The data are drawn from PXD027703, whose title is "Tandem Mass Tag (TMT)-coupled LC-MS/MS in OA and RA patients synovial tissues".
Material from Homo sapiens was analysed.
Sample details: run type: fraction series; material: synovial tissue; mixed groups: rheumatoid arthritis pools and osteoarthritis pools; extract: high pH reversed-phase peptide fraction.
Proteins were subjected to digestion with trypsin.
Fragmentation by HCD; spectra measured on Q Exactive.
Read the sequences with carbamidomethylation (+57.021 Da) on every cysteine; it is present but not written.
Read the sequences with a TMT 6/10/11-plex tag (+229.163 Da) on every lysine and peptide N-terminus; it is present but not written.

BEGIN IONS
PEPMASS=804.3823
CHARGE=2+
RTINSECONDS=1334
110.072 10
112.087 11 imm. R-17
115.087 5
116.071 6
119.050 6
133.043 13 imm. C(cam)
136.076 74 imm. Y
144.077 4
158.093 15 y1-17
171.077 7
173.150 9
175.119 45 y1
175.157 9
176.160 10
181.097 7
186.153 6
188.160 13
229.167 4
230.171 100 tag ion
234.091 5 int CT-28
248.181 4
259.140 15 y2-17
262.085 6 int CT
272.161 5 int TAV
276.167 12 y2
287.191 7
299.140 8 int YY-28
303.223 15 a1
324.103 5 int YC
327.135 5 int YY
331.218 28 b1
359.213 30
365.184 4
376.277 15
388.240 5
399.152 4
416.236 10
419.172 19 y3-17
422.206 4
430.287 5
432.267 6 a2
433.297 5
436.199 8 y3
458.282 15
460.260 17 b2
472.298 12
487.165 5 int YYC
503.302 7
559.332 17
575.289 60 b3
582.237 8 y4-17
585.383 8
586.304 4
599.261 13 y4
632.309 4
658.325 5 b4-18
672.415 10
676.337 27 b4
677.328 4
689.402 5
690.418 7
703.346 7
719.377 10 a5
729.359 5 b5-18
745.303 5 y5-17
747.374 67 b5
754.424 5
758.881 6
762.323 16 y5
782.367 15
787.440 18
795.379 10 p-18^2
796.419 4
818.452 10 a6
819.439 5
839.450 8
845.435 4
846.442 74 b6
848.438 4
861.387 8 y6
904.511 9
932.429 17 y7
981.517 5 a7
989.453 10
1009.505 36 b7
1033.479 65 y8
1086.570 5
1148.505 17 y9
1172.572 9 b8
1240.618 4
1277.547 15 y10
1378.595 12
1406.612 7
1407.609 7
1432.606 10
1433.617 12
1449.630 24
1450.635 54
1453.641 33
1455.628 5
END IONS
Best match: TEDTAVYYCTR, very strong, 99%
Backbone bonds with an ion: 10 of 10 | Order taken from the database: none